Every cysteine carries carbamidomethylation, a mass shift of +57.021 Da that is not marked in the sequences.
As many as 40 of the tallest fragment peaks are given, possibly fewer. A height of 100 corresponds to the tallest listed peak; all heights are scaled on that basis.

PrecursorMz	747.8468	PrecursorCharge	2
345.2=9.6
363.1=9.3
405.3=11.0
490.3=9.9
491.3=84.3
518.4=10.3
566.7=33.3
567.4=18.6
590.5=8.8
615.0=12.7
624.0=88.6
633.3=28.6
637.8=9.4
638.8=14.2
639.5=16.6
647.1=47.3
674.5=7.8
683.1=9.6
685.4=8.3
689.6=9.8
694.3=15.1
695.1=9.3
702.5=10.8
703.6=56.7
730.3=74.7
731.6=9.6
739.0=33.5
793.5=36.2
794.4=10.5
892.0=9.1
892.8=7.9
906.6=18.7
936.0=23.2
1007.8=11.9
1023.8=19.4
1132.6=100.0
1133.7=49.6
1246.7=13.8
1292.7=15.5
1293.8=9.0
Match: FTNPELCDITER, 99%
Modifications: only the fixed ones | Calculated mass: 1493.6820 Da | Cleavages seen: 6 of 11 | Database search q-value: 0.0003 | Source protein: Methylthioribose kinase (mtnK, O31663) | Location: 168-179 | Species: Bacillus subtilis | Neutral mass: 1493.679 Da | Order not fixed by the main ion series: F1-T2, P4-E5, C7-D8, T10-R12
Peak assignments: b3-H2O 345.2, y3 405.3, y4 518.4, y9 2+ 566.7, y10-H2O 2+ 615.0, y10 2+ 624.0, b6-NH3 685.4, b6 702.5, p-H2O 2+ 739.0, y6 793.5, y6 M+1 794.4, y7 906.6, y9 1132.6, y9 M+1 1133.7, y10 1246.7, a11 1292.7

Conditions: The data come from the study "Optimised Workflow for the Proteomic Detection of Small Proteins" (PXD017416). This sample is of Bacillus subtilis subsp. subtilis str. 168 origin. The sample: strain: 168 trp+; material: cells (intracellular proteins); extract: Arg-C digest; method: LTQ Orbitrap Elite, CID. The experiment used CID for fragmentation. Fragment masses are of low resolution, good to about 0.5 m/z.